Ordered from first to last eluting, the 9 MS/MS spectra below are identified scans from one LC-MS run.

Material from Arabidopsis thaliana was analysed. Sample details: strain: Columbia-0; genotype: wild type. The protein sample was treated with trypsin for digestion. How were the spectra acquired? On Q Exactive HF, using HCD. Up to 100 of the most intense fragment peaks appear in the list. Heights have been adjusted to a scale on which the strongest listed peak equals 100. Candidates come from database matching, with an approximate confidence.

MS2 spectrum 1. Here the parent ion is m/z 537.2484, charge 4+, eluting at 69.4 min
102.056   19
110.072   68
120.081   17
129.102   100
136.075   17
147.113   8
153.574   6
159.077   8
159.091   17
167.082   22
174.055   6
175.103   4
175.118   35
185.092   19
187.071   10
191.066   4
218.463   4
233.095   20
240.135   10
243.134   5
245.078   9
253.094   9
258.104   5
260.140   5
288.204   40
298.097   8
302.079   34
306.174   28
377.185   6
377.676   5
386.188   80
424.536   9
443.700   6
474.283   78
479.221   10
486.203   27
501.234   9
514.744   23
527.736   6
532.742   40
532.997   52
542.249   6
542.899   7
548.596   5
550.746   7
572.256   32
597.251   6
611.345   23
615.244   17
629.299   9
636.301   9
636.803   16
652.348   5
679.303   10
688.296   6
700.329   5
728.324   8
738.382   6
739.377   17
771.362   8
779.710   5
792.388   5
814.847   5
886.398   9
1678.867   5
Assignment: EMKDELEKDAADC[Carbamidomethyl]HWLR
Match probability: 99%
Ions assigned: 102.06 is a1, 110.07 is immonium H, 159.08 is internal DA-28, 159.09 is immonium W, 175.12 is y1, 187.07 is internal DA, 233.10 is a2, 243.13 is internal EL, 245.08 is internal DE, 260.14 is internal MK, 288.20 is y2, 298.10 is internal C[Carbamidomethyl]H, 306.17 is y4(2+), 377.68 is y5-17(2+), 386.19 is y5(2+), 424.54 is y10(3+), 443.70 is y6(2+), 474.28 is y3, 479.22 is y7(2+), 486.20 is b4-18, 514.74 is y8(2+), 532.74 is precursor-18(4+), 533.00 is precursor-17(4+), 550.75 is b9-18(2+), 572.26 is y9(2+), 611.35 is y4, 615.24 is b5-18, 629.30 is y15(3+), 636.30 is y10(2+), 679.30 is b12-18(2+), 688.30 is b12(2+), 728.32 is b6-18, 771.36 is y5, 886.40 is y6

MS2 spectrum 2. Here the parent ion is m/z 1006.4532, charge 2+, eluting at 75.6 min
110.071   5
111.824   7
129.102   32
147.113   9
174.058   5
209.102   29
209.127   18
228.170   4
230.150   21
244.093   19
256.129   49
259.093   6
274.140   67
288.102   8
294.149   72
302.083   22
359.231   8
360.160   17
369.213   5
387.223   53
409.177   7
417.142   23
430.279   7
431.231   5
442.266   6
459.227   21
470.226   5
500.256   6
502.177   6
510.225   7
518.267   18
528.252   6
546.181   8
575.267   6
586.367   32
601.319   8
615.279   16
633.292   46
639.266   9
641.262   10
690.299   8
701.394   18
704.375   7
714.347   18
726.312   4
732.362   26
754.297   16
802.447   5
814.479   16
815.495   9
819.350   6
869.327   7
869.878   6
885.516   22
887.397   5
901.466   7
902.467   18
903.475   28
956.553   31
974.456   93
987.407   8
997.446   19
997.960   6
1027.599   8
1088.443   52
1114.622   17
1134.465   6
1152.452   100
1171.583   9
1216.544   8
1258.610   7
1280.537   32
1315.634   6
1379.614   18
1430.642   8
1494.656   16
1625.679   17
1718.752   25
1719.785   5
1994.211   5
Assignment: SSVLMDVKPWDDETDM[Oxidation]K
Match probability: 99%
Ions assigned: 129.10 is y1-18, 147.11 is y1, 228.17 is internal VK, 230.15 is y2-64, 256.13 is b3-18, 274.14 is b3, 294.15 is y2, 359.23 is a4, 360.16 is internal LMD, 369.21 is b4-18, 387.22 is b4, 409.18 is y3, 417.14 is internal WDD, 431.23 is internal SVLM, 459.23 is internal VLMD, 500.26 is b5-18, 510.23 is y4, 518.27 is b5, 546.18 is internal WDDE, 575.27 is y5-64, 615.28 is b6-18, 633.29 is b6, 639.27 is y5, 690.30 is y11(2+), 714.35 is b7-18, 732.36 is b7, 754.30 is y6, 869.33 is y7, 869.88 is y14(2+), 974.46 is precursor-64(2+), 997.45 is precursor-18(2+), 1152.45 is y9, 1216.54 is y10-64, 1258.61 is b11, 1280.54 is y10, 1379.61 is y11, 1430.64 is y12-64, 1494.66 is y12, 1625.68 is y13, 1718.75 is b15

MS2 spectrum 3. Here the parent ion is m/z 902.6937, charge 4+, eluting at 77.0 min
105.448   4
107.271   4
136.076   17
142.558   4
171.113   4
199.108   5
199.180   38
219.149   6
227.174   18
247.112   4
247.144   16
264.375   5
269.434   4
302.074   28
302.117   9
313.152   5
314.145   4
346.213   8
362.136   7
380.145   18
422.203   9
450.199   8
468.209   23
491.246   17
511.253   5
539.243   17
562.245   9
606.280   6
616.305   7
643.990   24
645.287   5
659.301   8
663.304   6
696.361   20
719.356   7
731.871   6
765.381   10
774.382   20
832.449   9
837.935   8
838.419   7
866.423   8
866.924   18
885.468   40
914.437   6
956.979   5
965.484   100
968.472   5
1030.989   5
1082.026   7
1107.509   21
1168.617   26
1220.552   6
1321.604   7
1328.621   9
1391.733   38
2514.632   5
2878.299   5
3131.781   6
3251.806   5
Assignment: LITDNKAEPSVYDTMPTGPDAPPEHVILDENTK
Match probability: 90%
Ions assigned: 136.08 is immonium Y, 171.11 is internal PT-28, 199.11 is internal PT, 199.18 is a2, 227.17 is b2, 362.14 is internal YDT-18, 380.15 is internal YDT, 468.21 is internal PTGPD, 491.25 is y4, 539.24 is internal PTGPDA, 606.28 is y5, 643.99 is y18(3+), 696.36 is y12(2+), 719.36 is y6, 731.87 is y13(2+), 765.38 is b14-18(2+), 774.38 is b14(2+), 832.45 is y7, 837.94 is y15(2+), 866.42 is y16(2+), 885.47 is b8, 956.98 is y18-17(2+), 965.48 is y18(2+), 1030.99 is y19(2+), 1168.62 is b11, 1220.55 is y22(2+), 1391.73 is y12

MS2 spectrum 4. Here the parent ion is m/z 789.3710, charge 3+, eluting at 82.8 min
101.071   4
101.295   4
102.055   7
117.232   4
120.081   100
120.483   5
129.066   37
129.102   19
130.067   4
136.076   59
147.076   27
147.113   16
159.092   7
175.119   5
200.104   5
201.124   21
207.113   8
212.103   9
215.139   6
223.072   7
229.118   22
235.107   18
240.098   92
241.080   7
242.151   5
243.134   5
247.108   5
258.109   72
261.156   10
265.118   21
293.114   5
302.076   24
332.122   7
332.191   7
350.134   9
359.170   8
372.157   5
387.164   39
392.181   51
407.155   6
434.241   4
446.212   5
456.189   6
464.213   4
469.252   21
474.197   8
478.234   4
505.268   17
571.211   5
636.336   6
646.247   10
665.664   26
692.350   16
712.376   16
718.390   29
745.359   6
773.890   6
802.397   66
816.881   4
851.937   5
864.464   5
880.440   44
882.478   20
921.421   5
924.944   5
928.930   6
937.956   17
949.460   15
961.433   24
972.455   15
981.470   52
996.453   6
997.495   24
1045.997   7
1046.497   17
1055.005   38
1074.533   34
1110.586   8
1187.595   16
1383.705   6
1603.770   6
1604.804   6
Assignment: EQFSDGVGYSWIDGLKDHANK
Match probability: 99%
Ions assigned: 101.07 is immonium Q, 102.06 is a1, 120.08 is immonium F, 129.10 is y1-18, 136.08 is immonium Y, 147.11 is y1, 159.09 is immonium W, 201.12 is internal ID-28, 207.11 is internal FS-28, 229.12 is internal ID, 235.11 is internal FS, 240.10 is b2-18, 241.08 is b2-17, 258.11 is b2, 261.16 is y2, 332.12 is internal FSD-18, 332.19 is y3, 350.13 is internal FSD, 387.16 is b3-18, 407.16 is internal FSDG, 469.25 is y4, 474.20 is b4-18, 646.25 is b6-18, 692.35 is y12(2+), 712.38 is y6, 773.89 is y13(2+), 802.40 is y14(2+), 851.94 is y15(2+), 864.46 is y8-18, 880.44 is y16(2+), 882.48 is y8, 937.96 is y17(2+), 972.46 is y18-18(2+), 981.47 is y18(2+), 997.50 is y9, 1046.00 is y19-18(2+), 1046.50 is y19-17(2+), 1055.01 is y19(2+), 1110.59 is y10, 1383.71 is y12, 1603.77 is y14

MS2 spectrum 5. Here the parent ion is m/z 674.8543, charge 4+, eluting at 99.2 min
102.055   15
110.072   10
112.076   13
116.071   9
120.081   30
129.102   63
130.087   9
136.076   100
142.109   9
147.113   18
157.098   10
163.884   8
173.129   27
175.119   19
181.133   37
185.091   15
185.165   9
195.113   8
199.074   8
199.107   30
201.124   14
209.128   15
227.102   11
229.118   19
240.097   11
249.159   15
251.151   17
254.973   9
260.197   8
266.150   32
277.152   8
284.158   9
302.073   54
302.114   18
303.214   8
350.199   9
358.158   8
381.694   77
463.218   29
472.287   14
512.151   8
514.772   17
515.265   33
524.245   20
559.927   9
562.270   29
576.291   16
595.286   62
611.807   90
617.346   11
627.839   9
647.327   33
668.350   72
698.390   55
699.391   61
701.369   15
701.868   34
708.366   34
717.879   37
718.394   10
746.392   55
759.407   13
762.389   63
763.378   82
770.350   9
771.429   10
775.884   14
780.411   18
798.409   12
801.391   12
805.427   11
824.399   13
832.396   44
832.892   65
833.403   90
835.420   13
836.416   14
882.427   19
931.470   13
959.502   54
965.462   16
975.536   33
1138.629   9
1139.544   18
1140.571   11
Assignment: YLVQHHMVDVIVTTTGGVEEDLIK
Match probability: 90%
Ions assigned: 102.06 is immonium E, 110.07 is immonium H, 129.10 is y1-18, 130.09 is y1-17, 136.08 is immonium Y, 147.11 is y1, 249.16 is a2, 260.20 is y2, 277.15 is b2, 358.16 is internal VEE, 562.27 is b9(2+), 611.81 is b10(2+), 617.35 is y5, 668.35 is b11(2+), 717.88 is b12(2+), 746.39 is y6, 759.41 is b13-18(2+), 959.50 is y9

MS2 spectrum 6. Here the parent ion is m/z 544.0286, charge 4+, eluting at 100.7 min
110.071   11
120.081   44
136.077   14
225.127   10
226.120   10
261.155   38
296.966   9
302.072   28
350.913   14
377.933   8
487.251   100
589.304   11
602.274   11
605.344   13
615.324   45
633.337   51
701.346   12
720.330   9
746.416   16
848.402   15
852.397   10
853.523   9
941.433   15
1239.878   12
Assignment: VREFTLAEIEHFVDPENK
Match probability: 90%
Ions assigned: 110.07 is immonium H, 120.08 is immonium F, 261.16 is y2, 487.25 is y4, 602.27 is y5, 605.34 is a5, 615.32 is b5-18, 633.34 is b5, 701.35 is y6, 746.42 is b6, 848.40 is y7

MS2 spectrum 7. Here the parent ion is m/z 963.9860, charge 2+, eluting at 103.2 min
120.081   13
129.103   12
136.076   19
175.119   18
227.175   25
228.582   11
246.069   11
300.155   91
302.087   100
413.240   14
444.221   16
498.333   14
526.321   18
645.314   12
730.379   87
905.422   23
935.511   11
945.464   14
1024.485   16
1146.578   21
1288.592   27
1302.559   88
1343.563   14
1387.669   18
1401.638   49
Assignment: GELLLVYDYMPNGSLDK
Match probability: 90%
Ions assigned: 129.10 is y1-18, 136.08 is immonium Y, 227.18 is internal LL, 300.16 is b3, 413.24 is b4, 498.33 is a5, 526.32 is b5, 730.38 is y7, 1024.49 is y9, 1302.56 is y11, 1401.64 is y12

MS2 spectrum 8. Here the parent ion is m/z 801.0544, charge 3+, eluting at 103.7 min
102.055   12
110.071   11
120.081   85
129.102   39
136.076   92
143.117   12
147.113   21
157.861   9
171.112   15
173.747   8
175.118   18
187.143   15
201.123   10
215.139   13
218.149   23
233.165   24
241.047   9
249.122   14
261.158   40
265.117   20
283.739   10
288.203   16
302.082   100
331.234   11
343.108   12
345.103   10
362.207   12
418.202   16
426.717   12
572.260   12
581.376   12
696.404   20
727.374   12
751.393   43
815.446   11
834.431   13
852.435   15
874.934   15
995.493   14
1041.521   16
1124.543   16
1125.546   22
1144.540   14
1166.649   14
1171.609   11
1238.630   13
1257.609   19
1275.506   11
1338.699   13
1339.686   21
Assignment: SRGFGFVTYESEDMVDHLLAK
Match probability: 90%
Ions assigned: 102.06 is immonium E, 110.07 is immonium H, 120.08 is immonium F, 129.10 is y1-18, 136.08 is immonium Y, 147.11 is y1, 201.12 is y2-17, 218.15 is y2, 265.12 is internal TY, 331.23 is y3, 426.72 is b8(2+), 581.38 is y5, 696.40 is y6, 751.39 is b7, 834.43 is b8-18, 852.44 is b8, 1144.54 is b10, 1257.61 is y11

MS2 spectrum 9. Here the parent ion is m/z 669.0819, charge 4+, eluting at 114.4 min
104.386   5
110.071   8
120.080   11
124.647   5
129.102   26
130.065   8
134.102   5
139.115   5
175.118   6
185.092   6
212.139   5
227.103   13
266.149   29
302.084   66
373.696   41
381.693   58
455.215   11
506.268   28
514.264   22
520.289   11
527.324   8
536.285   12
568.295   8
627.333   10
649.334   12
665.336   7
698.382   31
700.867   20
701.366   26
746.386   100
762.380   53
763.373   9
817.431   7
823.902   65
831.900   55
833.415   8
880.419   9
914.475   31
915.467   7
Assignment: KLGIDDLVHFDFM[Oxidation]DPPAPETLMR
Match probability: 90%
Ions assigned: 110.07 is immonium H, 120.08 is immonium F, 175.12 is y1, 227.10 is internal PE, 266.15 is internal PPA, 373.70 is y6(2+), 506.27 is y9(2+), 520.29 is y4, 527.32 is b5, 627.33 is b11(2+), 649.33 is y5, 700.87 is b12(2+), 701.37 is b12(2+) 13C, 746.39 is y6, 817.43 is y7, 831.90 is b14(2+), 880.42 is b15(2+), 914.48 is y8